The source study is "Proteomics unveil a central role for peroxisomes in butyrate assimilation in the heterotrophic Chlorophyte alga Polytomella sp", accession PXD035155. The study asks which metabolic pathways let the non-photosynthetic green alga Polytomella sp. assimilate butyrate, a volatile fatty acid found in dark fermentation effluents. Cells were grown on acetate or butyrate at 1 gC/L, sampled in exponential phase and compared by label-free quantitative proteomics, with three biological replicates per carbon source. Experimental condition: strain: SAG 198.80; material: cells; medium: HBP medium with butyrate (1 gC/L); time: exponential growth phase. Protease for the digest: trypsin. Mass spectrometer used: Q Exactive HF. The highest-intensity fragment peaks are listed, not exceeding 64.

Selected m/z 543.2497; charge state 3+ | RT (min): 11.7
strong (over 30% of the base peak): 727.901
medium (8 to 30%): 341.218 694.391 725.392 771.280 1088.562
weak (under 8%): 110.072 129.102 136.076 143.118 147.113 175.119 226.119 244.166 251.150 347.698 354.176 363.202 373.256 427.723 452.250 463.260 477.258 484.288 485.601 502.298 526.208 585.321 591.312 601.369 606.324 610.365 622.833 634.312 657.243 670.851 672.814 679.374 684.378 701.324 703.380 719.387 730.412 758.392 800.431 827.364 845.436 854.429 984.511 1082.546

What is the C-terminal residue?
Residue: lysine (K).

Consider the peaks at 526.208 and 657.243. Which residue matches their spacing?
It works out to 131.035, which fits methionine (M) (residue mass 131.040).

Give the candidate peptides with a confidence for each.
LHC[+57.0215]DMNYPQQPPK
Est. probability: 99%

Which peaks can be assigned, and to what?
[(110.072, "immonium H"), (129.102, "y1-H2O+"), (136.076, "immonium Y"), (147.113, "y1+"), (244.166, "y2+"), (251.150, "b2+"), (341.218, "y3+"), (347.698, "y6++"), (452.250, "y4-NH3+"), (526.208, "b4+"), (657.243, "b5+"), (694.391, "y6+")]
Another precursor seems to contribute: AVPIRKDDEVEVVR [z=3] - y1+ 175.119, y3+ 373.256, y4+ 502.298, y5+ 601.369, y6+ 730.412, y7+ 845.436, y9+ 1088.562